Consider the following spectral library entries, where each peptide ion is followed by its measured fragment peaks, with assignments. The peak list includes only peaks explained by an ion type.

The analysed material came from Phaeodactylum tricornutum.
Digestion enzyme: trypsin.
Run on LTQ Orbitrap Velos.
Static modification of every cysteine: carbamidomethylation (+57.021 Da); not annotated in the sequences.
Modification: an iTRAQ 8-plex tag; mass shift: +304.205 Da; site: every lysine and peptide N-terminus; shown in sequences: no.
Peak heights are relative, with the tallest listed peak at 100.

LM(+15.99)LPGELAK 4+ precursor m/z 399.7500
102.055 9 Imm-E
127.086 3 int PG-CO
155.081 18 int PG
185.129 2 int LA
187.071 3 int GE
226.161 7 y1^2
233.132 10 int M(+15.99)L-CO
261.126 4 int M(+15.99)L
261.680 12 y2^2
268.165 3 int LPG
284.124 77 int PGE
300.156 4 int GEL
305.210 17 cleaved tag
390.300 3 a1
397.207 29 int LPGE
418.294 70 b1
450.775 4 y6-H2O^2
451.315 100 y1
459.780 46 y6^2
468.243 5 int PGELA
501.330 9 b2-CH4SO
516.321 7 y7^2
522.352 65 y2
565.329 76 b2
614.414 5 b3-CH4SO
635.436 14 y3
650.419 10 a3
678.413 70 b3
764.476 4 y4
821.498 15 y5
832.486 9 b5
897.527 3 b6-CH4SO
918.555 6 y6
961.531 22 b6
Estimated probability: 90%

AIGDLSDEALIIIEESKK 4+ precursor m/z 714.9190
102.055 10 Imm-E
305.210 19 cleaved tag
376.246 11 b1
451.315 65 y1
485.824 11 y3^2
489.330 10 b2
550.345 21 y4^2
614.867 42 y5^2
661.380 13 b4
671.411 77 y6^2
719.434 10 y7-NH3^2
727.951 100 y7^2
774.462 16 b5
784.494 66 y8^2
841.036 30 y9^2
876.546 9 y10^2
976.529 14 b7
1105.568 12 b8
1175.672 28 y16-H2O^2
1176.595 44 b9
1289.687 32 b10
Estimated probability: 98%

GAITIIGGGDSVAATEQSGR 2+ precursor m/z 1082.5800
112.087 4 Imm-R-NH3
158.093 7 y1-NH3
175.119 13 y1
232.140 6 y2
319.172 6 y3
362.231 51 b1
405.272 41 a2
429.218 6 y4-H2O
430.200 4 y4-NH3
433.268 100 b2
447.231 21 y4
518.357 19 a3
546.352 52 b3
576.272 5 y5
619.408 6 a4
629.390 25 b4-H2O
647.399 48 b4
677.320 8 y6
732.489 6 a5
742.473 12 b5-H2O
748.357 8 y7
760.483 24 b5
802.362 3 y8-NH3
819.390 12 y8
873.571 10 b6
918.465 5 y9
930.599 3 b7
987.477 4 y10-H2O
1005.495 73 y10
1120.516 4 y11
1177.543 8 y12
1234.556 14 y13
1291.586 57 y14
1404.670 46 y15
1517.757 16 y16
1618.809 23 y17
1731.880 7 y18
Estimated probability: 99%

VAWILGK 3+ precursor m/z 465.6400
159.092 13 Imm-W
171.112 1 int LG
199.180 2 int IL-CO
226.160 1 y1^2
227.175 1 int IL
254.673 2 y2^2
258.124 3 int AW
305.210 4 cleaved tag
311.214 14 y3^2
367.757 1 y4^2
404.278 7 b1
451.315 29 y1
475.315 26 b2
508.337 100 y2
621.421 46 y3
633.399 4 a3
661.394 60 b3
734.503 4 y4
774.478 52 b4
Estimated probability: 99%